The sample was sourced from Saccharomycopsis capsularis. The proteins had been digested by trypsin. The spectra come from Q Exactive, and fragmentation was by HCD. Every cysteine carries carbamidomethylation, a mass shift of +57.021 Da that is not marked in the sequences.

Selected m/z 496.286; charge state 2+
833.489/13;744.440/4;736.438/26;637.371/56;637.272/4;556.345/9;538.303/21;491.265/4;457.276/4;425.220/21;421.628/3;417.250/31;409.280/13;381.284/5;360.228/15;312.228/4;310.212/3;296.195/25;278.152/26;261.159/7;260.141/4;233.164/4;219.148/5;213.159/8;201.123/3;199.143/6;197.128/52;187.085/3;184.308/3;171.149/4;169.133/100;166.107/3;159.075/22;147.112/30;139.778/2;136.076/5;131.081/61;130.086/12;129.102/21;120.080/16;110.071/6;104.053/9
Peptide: SAPVVLFMK - 0.99
Elemental formula: C47H78N10O11S
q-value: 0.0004
Neutral mass: 990.557 Da
Residues the ladder does not order: S1-A2
Annotated peaks: int. PV-CO at 169.133; a2 at 131.081; y5 at 637.371; int. PV at 197.128; y7++ at 417.250; y1 at 147.112; y6 at 736.438; y2 at 278.152; int. PVV at 296.195; b2 at 159.075; y4 at 538.303; y3 at 425.220; y1-H2O at 129.102; Imm-F at 120.080; int. VLF at 360.228; int. PVVL at 409.280; y7 at 833.489; y1-NH3 at 130.086; int. PVVLF at 556.345; Imm-M at 104.053; int. VL at 213.159; int. LF at 261.159; int. VV at 199.143; int. LF-CO at 233.164; int. VVL at 312.228; int. VLFM at 491.265; y2-H2O at 260.141; int. VV-CO at 171.149